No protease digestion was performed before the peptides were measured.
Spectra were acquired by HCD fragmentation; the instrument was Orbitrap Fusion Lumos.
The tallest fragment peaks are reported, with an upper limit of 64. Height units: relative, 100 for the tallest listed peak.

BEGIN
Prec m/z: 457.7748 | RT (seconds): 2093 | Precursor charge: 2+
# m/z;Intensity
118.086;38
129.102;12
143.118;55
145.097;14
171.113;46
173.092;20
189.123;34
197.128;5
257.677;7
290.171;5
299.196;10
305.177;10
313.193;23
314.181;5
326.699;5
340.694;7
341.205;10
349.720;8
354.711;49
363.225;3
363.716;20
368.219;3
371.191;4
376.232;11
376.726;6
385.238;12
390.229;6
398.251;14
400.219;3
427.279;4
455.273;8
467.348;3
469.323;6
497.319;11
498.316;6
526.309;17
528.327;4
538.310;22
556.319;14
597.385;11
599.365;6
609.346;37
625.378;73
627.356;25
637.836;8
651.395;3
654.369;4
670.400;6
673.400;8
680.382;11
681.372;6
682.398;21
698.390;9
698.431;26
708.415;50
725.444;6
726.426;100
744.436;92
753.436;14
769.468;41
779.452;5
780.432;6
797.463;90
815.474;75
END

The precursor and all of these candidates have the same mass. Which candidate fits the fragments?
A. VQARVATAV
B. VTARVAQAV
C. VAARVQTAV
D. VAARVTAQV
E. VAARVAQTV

VAARVQTAV, listed as C.

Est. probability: 0.99
Explained peaks: 118.086 = y1, 143.118 = a2, 145.097 = internal TA-CO, 171.113 = b2, 173.092 = internal TA, 189.123 = y2, 290.171 = y3, 313.193 = b6++, 354.711 = b7-H2O++, 363.716 = b7++, 390.229 = b8-H2O++, 398.251 = b4, 400.219 = y4-H2O, 455.273 = internal ARVQ, 469.323 = a5, 497.319 = b5, 597.385 = a6, 625.378 = b6, 673.400 = y6, 698.431 = a7, 708.415 = b7-H2O, 726.426 = b7, 744.436 = y7, 769.468 = a8, 779.452 = b8-H2O, 780.432 = b8-NH3, 797.463 = b8, 815.474 = y8